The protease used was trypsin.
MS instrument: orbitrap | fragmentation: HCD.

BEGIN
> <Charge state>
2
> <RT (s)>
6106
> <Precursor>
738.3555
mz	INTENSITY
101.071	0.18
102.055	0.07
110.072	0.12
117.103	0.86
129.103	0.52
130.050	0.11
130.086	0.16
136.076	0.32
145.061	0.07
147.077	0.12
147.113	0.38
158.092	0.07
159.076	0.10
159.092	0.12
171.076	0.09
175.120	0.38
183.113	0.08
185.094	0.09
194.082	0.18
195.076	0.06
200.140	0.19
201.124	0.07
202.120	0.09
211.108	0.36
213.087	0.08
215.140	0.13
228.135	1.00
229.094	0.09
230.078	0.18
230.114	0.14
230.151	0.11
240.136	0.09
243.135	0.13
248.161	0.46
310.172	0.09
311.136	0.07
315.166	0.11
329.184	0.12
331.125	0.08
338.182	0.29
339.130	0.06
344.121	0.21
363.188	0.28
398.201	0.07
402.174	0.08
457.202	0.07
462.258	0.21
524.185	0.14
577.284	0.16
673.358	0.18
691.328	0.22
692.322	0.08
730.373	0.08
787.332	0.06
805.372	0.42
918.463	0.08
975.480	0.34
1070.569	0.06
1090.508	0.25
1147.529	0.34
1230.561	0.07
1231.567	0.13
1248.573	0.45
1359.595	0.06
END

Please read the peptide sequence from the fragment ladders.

Precursor record: m/z 738.3555 | charge 2+ | neutral mass 1474.696 Da.

Here is the y series, read from the C-terminus and starting from water plus a proton (19.018):
y1 147.113: +128.095 = K
y2 248.161: +101.048 = T
y3 363.188: +115.027 = D
y4 462.258: +99.070 = V
y5 577.284: +115.026 = D
y6 691.328: +114.044 = N
y7 805.372: +114.044 = N
y8 918.463: +113.091 = L/I
y9 975.480: +57.017 = G
y10 1090.508: +115.028 = D
y11 1147.529: +57.021 = G
y12 1248.573: +101.044 = T
Delta mass, final y ion to intact peptide (MH+): 227.13 = maybe A + R, or L/I + N, or Q + V; order not shown

Take a proton (1.007) as the start and read the b series from the N-terminus:
b2 228.135: +227.128 = maybe A + R, or L/I + N, or Q + V; order not shown
b3 329.184: +101.049 = T

Combined: <227.128>TGDGLNNDVDTK. These steps give only the mass of each gap. Each L may be isoleucine.

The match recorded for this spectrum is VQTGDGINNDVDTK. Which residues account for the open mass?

- VQ: calculated 227.127, observed 227.128
The whole peptide comes to 1474.690 Da, against 1474.696 measured.

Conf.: almost certain
Peak labels: imm. Q = 101.071, y1-H2O = 129.103, y1-NH3 = 130.086, y1 = 147.113, internal-TG = 159.076, a2 = 200.140, internal-QT-CO = 202.120, b2-NH3 = 211.108, b2 = 228.135, internal-NN = 229.094, internal-ND = 230.078, internal-QT = 230.114, y2-H2O = 230.151, y2 = 248.161, b3 = 329.184, internal-TGDG = 331.125, internal-NND = 344.121, y3 = 363.188, internal-INND = 457.202, y4 = 462.258, y5 = 577.284, y6 = 691.328, y7 = 805.372, y8 = 918.463, y9 = 975.480, y10 = 1090.508, y11 = 1147.529, y12-H2O = 1230.561, y12 = 1248.573, y13-NH3 = 1359.595